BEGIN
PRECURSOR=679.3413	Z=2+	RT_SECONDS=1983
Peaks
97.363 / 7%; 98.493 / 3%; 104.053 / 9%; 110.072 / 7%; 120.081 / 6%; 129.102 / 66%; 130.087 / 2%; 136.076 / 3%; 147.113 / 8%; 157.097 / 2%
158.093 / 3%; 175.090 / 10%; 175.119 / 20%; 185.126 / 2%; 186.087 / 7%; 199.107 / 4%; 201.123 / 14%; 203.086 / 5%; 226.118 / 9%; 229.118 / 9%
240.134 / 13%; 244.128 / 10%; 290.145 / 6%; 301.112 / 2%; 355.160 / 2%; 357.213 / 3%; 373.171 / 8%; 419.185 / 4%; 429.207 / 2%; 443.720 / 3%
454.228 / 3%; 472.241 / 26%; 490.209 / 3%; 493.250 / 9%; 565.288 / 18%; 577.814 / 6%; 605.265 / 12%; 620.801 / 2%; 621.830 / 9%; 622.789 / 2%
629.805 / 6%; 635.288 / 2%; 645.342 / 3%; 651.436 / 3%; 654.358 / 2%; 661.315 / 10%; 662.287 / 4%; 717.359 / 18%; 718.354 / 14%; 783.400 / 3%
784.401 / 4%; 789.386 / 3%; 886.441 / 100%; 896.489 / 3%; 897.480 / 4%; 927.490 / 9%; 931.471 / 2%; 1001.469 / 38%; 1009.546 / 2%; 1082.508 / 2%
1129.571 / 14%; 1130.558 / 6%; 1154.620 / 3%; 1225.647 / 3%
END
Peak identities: 175.12 = y1 | 290.15 = y2 | 419.19 = y3 | 605.27 = y4 | 718.35 = y5 | 789.39 = y6 | 886.44 = y7 | 443.72 = y7++ | 1001.47 = y8 | 1129.57 = y9 | 565.29 = y9++ | 629.81 = y10++ | 229.12 = b2 | 357.21 = b3 | 472.24 = b4 | 158.09 = y1-NH3 | 620.80 = y10-H2O++ | 454.23 = b4-H2O | 201.12 = a2 | 185.13 = internal AL | 244.13 = internal KD | 355.16 = internal EKD-H2O | 373.17 = internal EKD
ID: VEKDPALWEDR
Certainty: 0.99
Monoisotopic mass: 1356.6674 Da | Mass error: +0.5 ppm | Explained intensity: 54% | Cleavages seen: 10 of 10 | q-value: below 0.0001 | Source protein: Vitamin B12-dependent ribonucleotide reductase (Pden_0951, A1B0L8) | Protein positions: 45-55 | Measured neutral mass: 1356.668 Da

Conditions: The sample was taken from Paracoccus denitrificans SD1. Digestion enzyme: trypsin. Which instrument and fragmentation? Orbitrap Exploris 480 and HCD.